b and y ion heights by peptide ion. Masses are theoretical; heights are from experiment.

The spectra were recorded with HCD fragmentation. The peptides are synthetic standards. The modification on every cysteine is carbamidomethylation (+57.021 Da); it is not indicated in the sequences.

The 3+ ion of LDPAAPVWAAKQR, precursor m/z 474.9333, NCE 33
* 175.1190, 8 y1
* 216.1399, 1 y3^2+
* 229.1183, 21 b2
* 251.6584, 4 y4^2+
* 287.1770, 7 y5^2+
* 303.1775, 9 y2
* 380.2166, 19 y6^2+
* 429.7509, 10 y7^2+
* 431.2725, 16 y3
* 468.2453, 1 b5
* 478.2773, 100 y8^2+
* 502.3096, 35 y4
* 513.7958, 53 y9^2+
* 549.3143, 37 y10^2+
* 565.2980, 1 b6
* 573.3467, 53 y5
* 597.8408, 26 y11^2+
* 655.3542, 3 y12^2+
* 759.4260, 59 y6
* 858.4944, 15 y7
* 955.5472, 64 y8
* 1026.5844, 11 y9
* 1097.6215, 7 y10

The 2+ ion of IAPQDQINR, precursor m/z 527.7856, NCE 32
* 175.1190, 2 y1
* 185.1284, 6 b2
* 289.1619, 3 y2
* 387.1987, 2 y6^2+
* 402.2459, 3 y3
* 410.2398, 1 b4
* 435.7250, 100 y7^2+
* 471.2436, 5 y8^2+
* 530.3045, 7 y4
* 645.3315, 22 y5
* 773.3900, 14 y6
* 870.4428, 25 y7
* 941.4799, 2 y8

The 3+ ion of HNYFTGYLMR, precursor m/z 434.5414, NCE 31
* 175.1190, 40 y1
* 210.1254, 4 y3^2+
* 252.1091, 50 b2
* 291.6570, 3 y4^2+
* 306.1594, 54 y2
* 332.1479, 3 b5^2+
* 415.1725, 94 b3
* 419.2435, 100 y3
* 562.2408, 27 b4
* 564.2526, 3 b9^2+
* 582.3068, 40 y4
* 639.3283, 89 y5
* 720.3100, 16 b6
* 740.3760, 25 y6
* 883.3734, 3 b7

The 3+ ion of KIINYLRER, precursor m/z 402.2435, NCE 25
* 175.1190, 3 y1
* 242.1863, 1 b2
* 287.1770, 1 y4^2+
* 304.1616, 1 y2
* 355.2704, 1 b3
* 368.7086, 1 y5^2+
* 425.7301, 7 y6^2+
* 460.2627, 1 y3
* 469.3133, 1 b4
* 482.2722, 81 y7^2+
* 515.8058, 1 b8^2+
* 538.8142, 100 y8^2+
* 632.3766, 1 b5
* 850.4530, 1 y6

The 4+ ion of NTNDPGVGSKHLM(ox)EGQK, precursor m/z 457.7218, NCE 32
* 147.1128, 12 y1
* 216.0979, 19 b2
* 231.1214, 5 y4^2+
* 275.1714, 1 y2
* 330.1408, 1 b3
* 332.1928, 12 y3
* 358.5185, 1 y9^3+
* 361.1811, 3 y6^2+
* 377.5256, 12 y10^3+
* 410.5484, 3 y11^3+
* 429.5556, 9 y12^3+
* 429.7105, 15 y7^2+
* 445.1678, 11 b4
* 461.2354, 11 y4
* 461.9065, 98 y13^3+
* 493.7580, 6 y8^2+
* 500.2488, 7 y14^3+
* 537.2740, 9 y9^2+
* 561.2581, 1 b16^3+
* 565.7848, 100 y10^2+
* 571.9457, 1 y16^3+
* 599.2420, 9 b6
* 608.2708, 11 y5
* 610.8046, 1 b12^2+
* 615.3190, 20 y11^2+
* 643.8297, 42 y12^2+
* 692.3561, 59 y13^2+
* 721.3549, 12 y6
* 749.8696, 5 y14^2+
* 806.8911, 1 y15^2+
* 858.4138, 15 y7
* 1073.5408, 1 y9
* 1130.5623, 2 y10

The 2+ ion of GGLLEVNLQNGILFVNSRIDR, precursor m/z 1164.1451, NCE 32
* 175.1190, 100 y1
* 228.1343, 35 b3
* 341.2183, 18 b4
* 403.2299, 11 y3
* 470.2609, 16 b5
* 569.3293, 17 b6
* 683.3723, 11 b7
* 796.4564, 12 b8
* 822.9626, 10 y14^2+
* 929.5183, 44 y16^2+
* 1107.1237, 11 y19^2+
* 1119.6270, 9 y9
* 1289.7324, 10 y11

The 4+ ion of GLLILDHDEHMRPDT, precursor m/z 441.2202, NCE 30
* 120.0655, 4 y1
* 171.1128, 17 b2
* 284.1969, 2 b3
* 332.1452, 9 y3
* 378.6765, 3 y6^2+
* 443.1978, 5 y7^2+
* 455.8666, 10 y11^3+
* 488.2463, 9 y4
* 493.5613, 10 y12^3+
* 500.7113, 4 y8^2+
* 531.2560, 3 y13^3+
* 569.2407, 52 y9^2+
* 572.2933, 1 b10^2+
* 619.2868, 14 y5
* 626.7542, 41 y10^2+
* 683.2962, 100 y11^2+
* 739.8383, 24 y12^2+
* 756.3458, 12 y6
* 885.3883, 9 y7
* 1000.4153, 11 y8
* 1137.4742, 1 y9

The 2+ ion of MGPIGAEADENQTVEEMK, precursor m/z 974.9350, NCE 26
* 147.1128, 6 y1
* 278.1533, 13 y2
* 286.1220, 28 b3
* 399.2061, 12 b4
* 407.1959, 11 y3
* 456.2275, 7 b5
* 527.2646, 22 b6
* 536.2385, 31 y4
* 635.3069, 12 y5
* 656.3073, 13 b7
* 727.3444, 10 b8
* 736.3546, 15 y6
* 832.3776, 4 y15^2+
* 842.3713, 7 b9
* 864.4131, 5 y7
* 880.9040, 100 y16^2+
* 909.4147, 28 y17^2+
* 971.4139, 3 b10
* 978.4561, 15 y8
* 1085.4568, 4 b11
* 1107.4987, 16 y9
* 1222.5256, 32 y10
* 1293.5627, 53 y11
* 1413.6315, 6 b14
* 1422.6053, 58 y12
* 1493.6425, 35 y13
* 1542.6741, 5 b15
* 1550.6639, 98 y14
* 1663.7479, 8 y15
* 1671.7167, 4 b16

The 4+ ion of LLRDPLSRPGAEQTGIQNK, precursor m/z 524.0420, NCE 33
* 131.0815, 2 y2^2+
* 147.1128, 15 y1
* 227.1754, 2 b2
* 249.6554, 10 b4^2+
* 261.1557, 19 y2
* 280.1635, 2 y5^2+
* 298.1818, 6 b5^2+
* 330.6874, 3 y6^2+
* 383.2765, 3 b3
* 389.2143, 15 y3
* 476.2903, 7 b8^2+
* 498.3035, 31 b4
* 502.2984, 12 y4
* 553.3275, 8 b10^2+
* 559.3198, 42 y5
* 588.8460, 41 b11^2+
* 595.3562, 12 b5
* 653.3673, 100 b12^2+
* 660.3675, 28 y6
* 660.6922, 3 y18^3+
* 693.3602, 7 y13^2+
* 717.3966, 37 b13^2+
* 788.4261, 3 y7
* 796.4312, 12 b15^2+
* 798.4286, 2 y15^2+

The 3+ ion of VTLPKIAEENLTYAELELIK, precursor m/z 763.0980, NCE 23
* 147.1128, 18 y1
* 201.1234, 13 b2
* 260.1969, 9 y2
* 314.2074, 4 b3
* 373.2809, 10 y3
* 489.7790, 20 y8^2+
* 491.2844, 4 b9^2+
* 502.3235, 13 y4
* 540.3028, 18 y9^2+
* 548.3058, 48 b10^2+
* 596.8448, 10 y10^2+
* 604.8479, 51 b11^2+
* 615.4076, 13 y5
* 652.4392, 1 b6
* 655.3718, 52 b12^2+
* 723.4763, 3 b7
* 736.9034, 6 b13^2+
* 744.4502, 35 y6
* 772.4219, 10 b14^2+
* 815.4873, 76 y7
* 836.9432, 7 b15^2+
* 852.5189, 5 b8
* 893.4853, 6 b16^2+
* 958.0066, 10 b17^2+
* 978.5506, 100 y8
* 981.5615, 10 b9
* 987.5433, 25 y17^2+
* 1014.5486, 7 b18^2+
* 1044.0853, 13 y18^2+
* 1071.0907, 2 b19^2+
* 1079.5983, 83 y9
* 1094.6093, 4 y19^2+
* 1095.6045, 37 b10
* 1192.6824, 6 y10
* 1208.6885, 14 b11
* 1306.7253, 3 y11
* 1309.7362, 7 b12

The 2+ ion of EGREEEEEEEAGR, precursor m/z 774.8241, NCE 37
* 175.1190, 45 y1
* 232.1404, 18 y2
* 303.1775, 77 y3
* 343.1725, 24 b3
* 432.2201, 45 y4
* 472.2150, 10 b4
* 561.2627, 42 y5
* 601.2576, 22 b5
* 681.7921, 10 y11^2+
* 690.3053, 40 y6
* 710.3028, 100 y12^2+
* 730.3002, 29 b6
* 819.3479, 52 y7
* 859.3428, 32 b7
* 948.3905, 50 y8
* 988.3854, 39 b8
* 1077.4331, 44 y9
* 1117.4280, 46 b9
* 1206.4757, 46 y10
* 1246.4706, 47 b10
* 1317.5077, 10 b11
* 1374.5292, 19 b12

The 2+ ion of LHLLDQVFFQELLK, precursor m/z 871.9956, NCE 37
* 147.1128, 8 y1
* 251.1503, 100 b2
* 260.1969, 8 y2
* 364.2343, 48 b3
* 373.2809, 6 y3
* 410.2398, 1 b7^2+
* 477.3184, 2 b4
* 483.7740, 1 b8^2+
* 502.3235, 7 y4
* 557.3082, 1 b9^2+
* 592.3453, 5 b5
* 630.3821, 5 y5
* 720.4039, 6 b6
* 777.4505, 7 y6
* 815.4536, 1 y13^2+
* 819.4723, 10 b7
* 924.5189, 8 y7
* 966.5407, 6 b8
* 1023.5873, 3 y8
* 1113.6091, 2 b9
* 1151.6459, 2 y9
* 1241.6677, 1 b10
* 1266.6729, 4 y10
* 1370.7103, 3 b11
* 1379.7570, 5 y11
* 1483.7944, 1 b12
* 1492.8409, 4 y12

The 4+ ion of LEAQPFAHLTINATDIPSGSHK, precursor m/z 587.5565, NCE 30
* 147.1128, 7 y1
* 243.1339, 33 b2
* 284.1717, 3 y2
* 306.6586, 39 y6^2+
* 314.1711, 6 b3
* 428.2252, 3 y4
* 442.2296, 8 b4
* 471.2380, 2 y9^2+
* 515.2573, 15 y5
* 612.3100, 100 y6
* 668.3564, 7 b12^2+
* 703.8750, 2 b13^2+
* 725.3940, 8 y7
* 811.9123, 6 b15^2+
* 840.4210, 10 y8
* 941.4687, 6 y9
* 953.4945, 15 y18^2+
* 1221.6626, 2 b11